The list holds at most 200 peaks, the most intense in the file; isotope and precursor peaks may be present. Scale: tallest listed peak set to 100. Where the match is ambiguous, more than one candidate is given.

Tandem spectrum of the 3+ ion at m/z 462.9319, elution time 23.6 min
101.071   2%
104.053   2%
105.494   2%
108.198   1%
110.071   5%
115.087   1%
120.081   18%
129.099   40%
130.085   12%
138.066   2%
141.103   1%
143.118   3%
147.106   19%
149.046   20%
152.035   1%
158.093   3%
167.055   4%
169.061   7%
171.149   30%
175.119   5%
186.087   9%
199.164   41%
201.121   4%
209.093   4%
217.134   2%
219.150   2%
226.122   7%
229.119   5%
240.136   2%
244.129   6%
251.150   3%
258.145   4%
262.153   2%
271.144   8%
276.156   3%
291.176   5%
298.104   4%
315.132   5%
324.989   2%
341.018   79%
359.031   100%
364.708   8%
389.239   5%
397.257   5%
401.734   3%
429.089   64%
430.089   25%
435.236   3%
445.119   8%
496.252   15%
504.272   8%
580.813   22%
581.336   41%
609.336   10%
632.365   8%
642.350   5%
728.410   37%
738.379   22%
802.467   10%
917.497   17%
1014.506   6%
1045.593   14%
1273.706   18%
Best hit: LIDKDGIKDLEK
Assignment confidence: near certain
Modifications: none | Chemical formula: C61H107N15O21 | Theoretical neutral mass: 1385.7766 Da | Intensity explained: 22% | Order not fixed by the main ion series: E11-K12
Assignments: 728.41 y(6)-NH3; 580.81 y(10)++; 1273.71 y(11); 917.50 y(8); 1045.59 y(9); 130.09 y(1)-NH3; 802.47 y(7); 632.37 y(5); 504.27 y(4); 364.71 y(6)-NH3++; 244.13 y(4)-NH3++; 642.35 b(6); 389.24 y(3); 258.15 y(2)-H2O; 401.73 y(7)++; 276.16 y(2)

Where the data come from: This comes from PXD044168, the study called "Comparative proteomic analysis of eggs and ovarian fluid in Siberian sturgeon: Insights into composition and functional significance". The origin of the sample is Acipenser baerii. The digest was prepared with trypsin. The peptides were measured on Orbitrap Exploris 480.